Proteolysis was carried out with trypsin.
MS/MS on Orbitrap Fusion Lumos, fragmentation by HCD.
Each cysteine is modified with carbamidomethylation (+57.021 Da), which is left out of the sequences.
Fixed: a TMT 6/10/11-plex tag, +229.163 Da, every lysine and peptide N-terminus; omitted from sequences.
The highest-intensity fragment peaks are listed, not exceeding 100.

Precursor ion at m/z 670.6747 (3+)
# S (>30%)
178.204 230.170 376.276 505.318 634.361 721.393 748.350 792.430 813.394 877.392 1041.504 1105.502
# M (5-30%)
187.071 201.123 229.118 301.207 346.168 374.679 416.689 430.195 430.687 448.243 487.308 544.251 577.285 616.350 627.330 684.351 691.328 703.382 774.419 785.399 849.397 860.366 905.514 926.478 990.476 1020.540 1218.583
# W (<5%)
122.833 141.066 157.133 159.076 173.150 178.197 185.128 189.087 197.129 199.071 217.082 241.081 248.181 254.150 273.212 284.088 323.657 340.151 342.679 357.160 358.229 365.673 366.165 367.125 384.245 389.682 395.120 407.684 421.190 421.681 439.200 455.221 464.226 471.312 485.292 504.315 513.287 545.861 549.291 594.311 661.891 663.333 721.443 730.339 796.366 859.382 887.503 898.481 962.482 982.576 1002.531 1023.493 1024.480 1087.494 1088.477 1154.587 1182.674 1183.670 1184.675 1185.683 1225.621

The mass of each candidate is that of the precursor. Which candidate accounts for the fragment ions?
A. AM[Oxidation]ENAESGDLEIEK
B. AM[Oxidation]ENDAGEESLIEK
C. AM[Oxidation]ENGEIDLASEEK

C, sequence AM[Oxidation]ENGEIDLASEEK. Match counts for b and y ions: 6 for A, 7 for B and 16 for C.

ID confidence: 99%
Peak annotations:
mz,ion
141.066,internal-AS-H2O
157.133,internal-LA-CO
159.076,internal-AS
185.128,internal-LA
187.071,internal-GE
189.087,internal-SE-CO
199.071,internal-SE-H2O
201.123,internal-ID-CO
217.082,internal-SE
229.118,internal-ID
230.170,tag ion
273.212,a1
301.207,b1
376.276,y1
384.245,b2-CH4SO
448.243,b2
487.308,y2-H2O
505.318,y2
513.287,b3-CH4SO
549.291,a3
577.285,b3
616.350,y3-H2O
627.330,b4-CH4SO
634.361,y3
663.333,a4
684.351,b5-CH4SO
691.328,b4
703.382,y4-H2O
721.393,y4
730.339,b5-H2O
748.350,b5
774.419,y5-H2O
792.430,y5
813.394,b6-CH4SO
849.397,a6
859.382,b6-H2O
860.366,b6-NH3
877.392,b6
887.503,y6-H2O
905.514,y6
926.478,b7-CH4SO
962.482,a7
990.476,b7
1002.531,y7-H2O
1020.540,y7
1041.504,b8-CH4SO
1087.494,b8-H2O
1088.477,b8-NH3
1105.502,b8
1154.587,b9-CH4SO
1218.583,b9
1225.621,b10-CH4SO